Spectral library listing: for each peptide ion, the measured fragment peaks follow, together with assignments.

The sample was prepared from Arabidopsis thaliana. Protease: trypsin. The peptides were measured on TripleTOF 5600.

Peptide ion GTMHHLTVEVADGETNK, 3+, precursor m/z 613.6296
> 104.053,58 imm M
> 110.075,58
> 112.050,154
> 129.103,173 y1-H2O
> 138.064,58
> 147.111,58 y1
> 152.056,58
> 173.052,58
> 173.133,115
> 201.125,77 int TV
> 202.111,77
> 226.118,77
> 243.116,77
> 251.154,115
> 258.103,77
> 261.151,134 y2
> 269.106,96 int MH
> 362.203,211 y3
> 380.685,154 b7-H2O++
> 385.133,96
> 389.689,134 b7++
> 430.219,115 b8-H2O++
> 439.222,180 b8++
> 503.743,505 b9++
> 530.253,212 y5-H2O
> 536.245,211
> 548.267,307 y5
> 553.271,250 b10++
> 564.237,330 b5
> 588.804,96 b11++
> 607.626,154 prec-H2O+++
> 628.263,77
> 646.286,115
> 663.294,634 y6
> 677.319,326 b6
> 734.331,999 y7
> 746.362,58
> 760.356,480 b7-H2O
> 778.366,326 b7
> 789.875,58 b15++
> 833.405,557 y8
> 859.414,136 b8-H2O
> 877.438,96 b8
> 912.496,38
> 944.452,91
> 945.420,38 y9-NH3
> 962.449,230 y9
> 978.506,38
> 988.476,53 b9-H2O
> 1006.481,620 b9
> 1061.496,96 y10
> 1105.567,64 b10
> 1127.542,38
> 1348.617,19 b13
> 1422.907,19
> 1425.633,19
> 1536.837,19
> 1571.665,19
> 1601.676,19
> 1737.940,20
How sure: near certain